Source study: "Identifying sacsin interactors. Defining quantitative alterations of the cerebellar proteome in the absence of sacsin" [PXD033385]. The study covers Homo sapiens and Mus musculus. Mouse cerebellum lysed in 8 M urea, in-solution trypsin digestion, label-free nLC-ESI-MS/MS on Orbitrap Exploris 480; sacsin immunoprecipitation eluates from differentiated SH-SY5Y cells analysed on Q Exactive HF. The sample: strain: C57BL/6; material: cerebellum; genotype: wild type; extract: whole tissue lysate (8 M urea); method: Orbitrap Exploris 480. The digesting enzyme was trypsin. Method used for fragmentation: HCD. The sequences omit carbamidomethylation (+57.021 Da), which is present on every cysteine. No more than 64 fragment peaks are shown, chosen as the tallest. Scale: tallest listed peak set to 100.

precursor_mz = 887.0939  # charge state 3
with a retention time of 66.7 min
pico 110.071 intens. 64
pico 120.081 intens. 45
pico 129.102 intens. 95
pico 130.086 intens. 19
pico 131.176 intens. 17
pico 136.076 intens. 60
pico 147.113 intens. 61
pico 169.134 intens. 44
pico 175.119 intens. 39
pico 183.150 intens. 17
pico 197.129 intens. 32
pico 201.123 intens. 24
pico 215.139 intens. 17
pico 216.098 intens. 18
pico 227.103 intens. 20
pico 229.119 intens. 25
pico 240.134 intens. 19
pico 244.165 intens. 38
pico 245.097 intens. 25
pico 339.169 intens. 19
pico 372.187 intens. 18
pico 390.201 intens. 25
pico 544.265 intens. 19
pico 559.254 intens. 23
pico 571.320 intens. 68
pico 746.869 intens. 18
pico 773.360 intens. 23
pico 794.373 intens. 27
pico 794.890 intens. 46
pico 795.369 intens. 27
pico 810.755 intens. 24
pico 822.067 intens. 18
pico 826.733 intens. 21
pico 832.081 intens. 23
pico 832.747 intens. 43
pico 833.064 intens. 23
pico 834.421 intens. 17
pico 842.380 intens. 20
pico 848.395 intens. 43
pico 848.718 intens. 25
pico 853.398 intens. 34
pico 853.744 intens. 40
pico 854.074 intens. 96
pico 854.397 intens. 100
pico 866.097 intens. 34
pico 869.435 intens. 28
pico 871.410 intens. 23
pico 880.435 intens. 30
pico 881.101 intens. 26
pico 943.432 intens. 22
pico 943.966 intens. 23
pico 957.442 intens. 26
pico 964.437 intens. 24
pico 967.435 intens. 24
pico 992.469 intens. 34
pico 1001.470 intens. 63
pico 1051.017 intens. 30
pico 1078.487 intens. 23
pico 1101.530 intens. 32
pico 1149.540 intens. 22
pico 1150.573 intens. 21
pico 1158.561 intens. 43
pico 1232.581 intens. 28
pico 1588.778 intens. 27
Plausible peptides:
1. VPM(ox)NTVDLGQPIEEW(diox)RDLQGGEK [outside chance, 35%]
Neutral mass: 2658.260 Da
Interpreted peaks:
147.113  y1
390.201  y4
1588.778  y13
794.890  y13^2
943.966  y16^2
1001.470  y17^2
1051.017  y18^2
1101.530  y19^2
1158.561  y20^2
854.074  y22^3
197.129  b2
559.254  b5
773.360  b7
957.442  b16^2
129.102  y1-H2O
130.086  y1-NH3
372.187  y4-H2O
992.469  y17-H2O^2
1149.540  y20-H2O^2
1150.573  b11-H2O
169.134  a2
881.101  prec-H2O^3